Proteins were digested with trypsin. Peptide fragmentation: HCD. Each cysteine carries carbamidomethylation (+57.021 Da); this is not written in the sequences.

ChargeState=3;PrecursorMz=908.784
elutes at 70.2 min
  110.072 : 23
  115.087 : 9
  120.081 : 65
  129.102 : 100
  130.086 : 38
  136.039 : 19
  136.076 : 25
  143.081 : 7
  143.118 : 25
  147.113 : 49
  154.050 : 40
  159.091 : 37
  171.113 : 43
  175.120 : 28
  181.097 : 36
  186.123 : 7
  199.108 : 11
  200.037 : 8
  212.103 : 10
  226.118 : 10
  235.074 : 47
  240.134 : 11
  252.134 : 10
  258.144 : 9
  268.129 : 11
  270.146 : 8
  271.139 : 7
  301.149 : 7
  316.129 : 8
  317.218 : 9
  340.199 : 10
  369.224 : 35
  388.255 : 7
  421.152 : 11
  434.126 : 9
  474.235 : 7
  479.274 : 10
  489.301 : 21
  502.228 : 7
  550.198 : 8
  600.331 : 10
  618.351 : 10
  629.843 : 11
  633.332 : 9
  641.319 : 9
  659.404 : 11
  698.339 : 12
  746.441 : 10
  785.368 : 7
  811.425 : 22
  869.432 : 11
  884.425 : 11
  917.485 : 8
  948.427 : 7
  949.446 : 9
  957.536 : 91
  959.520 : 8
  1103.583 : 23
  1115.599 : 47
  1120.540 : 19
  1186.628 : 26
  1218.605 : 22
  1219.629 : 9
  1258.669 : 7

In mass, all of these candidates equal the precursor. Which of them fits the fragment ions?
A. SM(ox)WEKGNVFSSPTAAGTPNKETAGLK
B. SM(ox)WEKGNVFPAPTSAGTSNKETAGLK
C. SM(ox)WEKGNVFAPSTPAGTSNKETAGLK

(A)

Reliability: 99%
Marked peaks:
- int AA-CO, 115.087
- imm. F, 120.081
- y1-H2O, 129.102
- y1-NH3, 130.086
- int AA, 143.081
- int GL-CO, 143.118
- y1, 147.113
- imm. W, 159.091
- int GL, 171.113
- int PT-H2O, 181.097
- int KG, 186.123
- int PT, 199.108
- int PN, 212.103
- b2, 235.074
- int EK-H2O, 240.134
- int PTA-H2O, 252.134
- int EK, 258.144
- int PTA, 270.146
- int GNV, 271.139
- int TAAG, 301.149
- int WE, 316.129
- y3, 317.218
- int PNK, 340.199
- y4, 388.255
- b3, 421.152
- y9++, 479.274
- y5, 489.301
- b4, 550.198
- y6-H2O, 600.331
- y6, 618.351
- y7, 746.441
- b8-CH4SO, 884.425
- b8, 948.427
- y9, 957.536
- y11, 1115.599
- y12, 1186.628